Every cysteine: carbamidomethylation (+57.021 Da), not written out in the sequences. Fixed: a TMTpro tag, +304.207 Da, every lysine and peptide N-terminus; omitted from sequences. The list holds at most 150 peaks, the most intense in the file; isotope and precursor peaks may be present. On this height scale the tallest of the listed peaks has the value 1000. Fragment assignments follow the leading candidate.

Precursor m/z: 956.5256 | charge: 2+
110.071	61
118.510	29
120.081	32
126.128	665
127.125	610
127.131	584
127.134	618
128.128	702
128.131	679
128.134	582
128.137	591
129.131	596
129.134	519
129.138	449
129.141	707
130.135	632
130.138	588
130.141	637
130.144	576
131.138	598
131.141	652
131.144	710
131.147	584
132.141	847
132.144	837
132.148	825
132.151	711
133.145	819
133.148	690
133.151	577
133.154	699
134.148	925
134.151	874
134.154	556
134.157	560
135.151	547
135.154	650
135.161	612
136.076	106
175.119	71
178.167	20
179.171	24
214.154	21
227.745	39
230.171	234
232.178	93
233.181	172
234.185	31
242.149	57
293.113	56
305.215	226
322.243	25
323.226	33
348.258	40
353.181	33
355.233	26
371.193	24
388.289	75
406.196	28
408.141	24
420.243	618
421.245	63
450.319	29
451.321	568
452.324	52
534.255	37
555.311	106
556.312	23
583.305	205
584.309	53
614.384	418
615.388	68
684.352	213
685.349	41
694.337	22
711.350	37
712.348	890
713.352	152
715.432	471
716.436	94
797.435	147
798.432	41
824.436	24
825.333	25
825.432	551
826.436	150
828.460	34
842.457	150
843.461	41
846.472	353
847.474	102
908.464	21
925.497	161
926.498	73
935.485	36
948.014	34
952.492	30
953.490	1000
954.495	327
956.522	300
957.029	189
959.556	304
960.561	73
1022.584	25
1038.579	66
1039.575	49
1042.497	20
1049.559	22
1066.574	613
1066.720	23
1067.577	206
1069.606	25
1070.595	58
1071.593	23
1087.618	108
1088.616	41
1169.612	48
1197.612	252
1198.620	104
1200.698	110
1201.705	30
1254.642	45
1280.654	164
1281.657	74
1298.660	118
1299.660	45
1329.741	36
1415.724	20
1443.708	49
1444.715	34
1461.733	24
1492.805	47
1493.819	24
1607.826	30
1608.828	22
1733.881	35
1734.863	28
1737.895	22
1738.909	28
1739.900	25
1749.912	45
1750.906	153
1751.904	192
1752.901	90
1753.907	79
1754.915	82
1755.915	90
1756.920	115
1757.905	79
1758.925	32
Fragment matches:
tag reporter 126.128
tag reporter 127.125
tag reporter 127.131
tag reporter 127.134
tag reporter 128.128
tag reporter 128.131
tag reporter 128.134
tag reporter 128.137
tag reporter 129.131
tag reporter 129.134
tag reporter 129.138
tag reporter 129.141
tag reporter 130.135
tag reporter 130.138
tag reporter 130.141
tag reporter 130.144
tag reporter 131.138
tag reporter 131.141
tag reporter 131.144
tag reporter 131.147
tag reporter 132.141
tag reporter 132.144
tag reporter 132.148
tag reporter 132.151
tag reporter 133.145
tag reporter 133.148
tag reporter 133.151
tag reporter 133.154
tag reporter 134.148
tag reporter 134.151
tag reporter 134.154
tag reporter 134.157
tag reporter 135.151
tag reporter 135.154
tag reporter 135.161
imm Y 136.076
int(LQ-CO) 214.154
int(LQ) 242.149
int(YE) 293.113
whole tag 305.215
int(ELQ-H2O) 353.181
int(LQL) 355.233
int(ELQ) 371.193
int(YEL) 406.196
b1 420.243
b1 iso1 421.245
y1 451.321
y1 iso1 452.324
int(YELQ) 534.255
a2 555.311
a2 iso1 556.312
b2 583.305
b2 iso1 584.309
y2 614.384
y2 iso1 615.388
a3 684.352
b3-H2O 694.337
b3 712.348
b3 iso1 713.352
y3 715.432
y3 iso1 716.436
a4 797.435
a4 iso1 798.432
b4 825.432
b4 iso1 826.436
y4-H2O 828.460
y4 846.472
y4 iso1 847.474
a5 925.497
a5 iso1 926.498
b5-H2O 935.485
parent-NH3^2 948.014
b5 953.490
b5 iso1 954.495
parent^2 956.522
parent^2 iso1 957.029
y5 959.556
y5 iso1 960.561
a6 1038.579
a6 iso1 1039.575
b6 1066.574
b6 iso1 1067.577
y6-H2O 1069.606
y6-NH3 1070.595
y6-NH3 iso1 1071.593
y6 1087.618
y6 iso1 1088.616
b7 1197.612
b7 iso1 1198.620
y7 1200.698
y7 iso1 1201.705
b8-H2O 1280.654
b8-H2O iso1 1281.657
b8 1298.660
b8 iso1 1299.660
y8 1329.741
b9-H2O 1443.708
b9-H2O iso1 1444.715
b9 1461.733
y9 1492.805
y9 iso1 1493.819
Assignment: DYELQLMTYK [firm]
Modified residues: only the fixed ones
Molecular formula: C75[13C]14H140N14[15N]4O25S
Theoretical neutral mass: 1911.0309 Da
Precursor mass error: +3.0 ppm
Intensity explained: 92%
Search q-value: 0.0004
Organism: Homo sapiens
Measured neutral mass: 1911.037 Da
Order taken from the database: none

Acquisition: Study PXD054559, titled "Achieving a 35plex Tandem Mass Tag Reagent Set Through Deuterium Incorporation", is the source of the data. Organism: Homo sapiens. Recorded for this sample: material: cells. Enzyme used for proteolysis: trypsin. MS/MS fragmentation: HCD.